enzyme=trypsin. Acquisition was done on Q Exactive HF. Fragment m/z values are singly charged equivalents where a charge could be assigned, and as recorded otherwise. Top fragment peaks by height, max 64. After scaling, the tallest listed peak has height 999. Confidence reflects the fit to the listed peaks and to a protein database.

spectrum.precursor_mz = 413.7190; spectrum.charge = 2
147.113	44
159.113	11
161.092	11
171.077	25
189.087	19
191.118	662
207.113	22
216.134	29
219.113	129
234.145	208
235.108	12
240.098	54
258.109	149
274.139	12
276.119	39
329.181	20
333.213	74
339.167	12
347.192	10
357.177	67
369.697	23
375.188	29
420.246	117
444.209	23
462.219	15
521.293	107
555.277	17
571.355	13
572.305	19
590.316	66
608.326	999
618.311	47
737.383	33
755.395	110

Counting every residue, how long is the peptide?
Length: 8 residues.

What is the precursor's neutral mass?
Neutral mass: 825.423 Da; formula: (m/z − 1.00728) × 2.

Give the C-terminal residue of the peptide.
K, that is, lysine.

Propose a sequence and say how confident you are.
AFSTSVSK (prob. 99%)

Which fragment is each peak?
147.113 -> y1, 161.092 -> internal ST-CO, 171.077 -> internal ST-H2O, 189.087 -> internal ST, 191.118 -> a2, 207.113 -> internal FS-CO, 216.134 -> y2-H2O, 219.113 -> b2, 234.145 -> y2, 235.108 -> internal FS, 258.109 -> internal STS-H2O, 274.139 -> internal SVS, 276.119 -> internal STS, 333.213 -> y3, 375.188 -> internal STSV, 420.246 -> y4, 521.293 -> y5, 590.316 -> y6-H2O, 608.326 -> y6, 737.383 -> y7-H2O, 755.395 -> y7